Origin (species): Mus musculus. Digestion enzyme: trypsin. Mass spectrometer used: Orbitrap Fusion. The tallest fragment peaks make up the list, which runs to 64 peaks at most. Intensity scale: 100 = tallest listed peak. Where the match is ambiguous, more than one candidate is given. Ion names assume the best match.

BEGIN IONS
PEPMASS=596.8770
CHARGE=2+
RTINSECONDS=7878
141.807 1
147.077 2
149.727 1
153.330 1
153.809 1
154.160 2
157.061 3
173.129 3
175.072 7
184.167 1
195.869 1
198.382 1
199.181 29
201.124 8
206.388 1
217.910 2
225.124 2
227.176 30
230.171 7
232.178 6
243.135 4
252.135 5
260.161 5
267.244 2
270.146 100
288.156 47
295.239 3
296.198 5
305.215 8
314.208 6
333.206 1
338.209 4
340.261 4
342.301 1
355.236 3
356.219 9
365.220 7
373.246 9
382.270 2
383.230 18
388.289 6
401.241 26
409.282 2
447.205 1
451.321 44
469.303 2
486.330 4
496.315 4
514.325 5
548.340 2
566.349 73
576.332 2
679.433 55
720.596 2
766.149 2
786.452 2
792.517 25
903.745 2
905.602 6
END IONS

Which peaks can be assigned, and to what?
y1 +K(tmtpro) 451.321
y2 +D 566.349
y3 +I 679.433
y4 +L 792.517
y5 +L 905.602
b2 +SS 175.072
b3 +I 288.156
b4 +L 401.241
b5 +L 514.325
y2-H2O 548.340
b2-H2O 157.061
b3-H2O 270.146
b4-H2O 383.230
b5-H2O 496.315
a2 147.077
a3 260.161
a4 373.246
a5 486.330
int(SI-CO) 173.129
int(IL-CO) 199.181
int(SI) 201.124
int(IL) 227.176
int(SIL-H2O) 296.198
int(SIL) 314.208
int(ILL) 340.261
whole tag 305.215

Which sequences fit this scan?
SSILLIDK(tmtpro)
Assignment confidence: 99%

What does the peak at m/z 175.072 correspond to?
m/z 175.072 is assigned as b2, that is, the first 2 residues (SS), charge 1+.

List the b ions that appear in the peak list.
b2, b3, b4 and b5.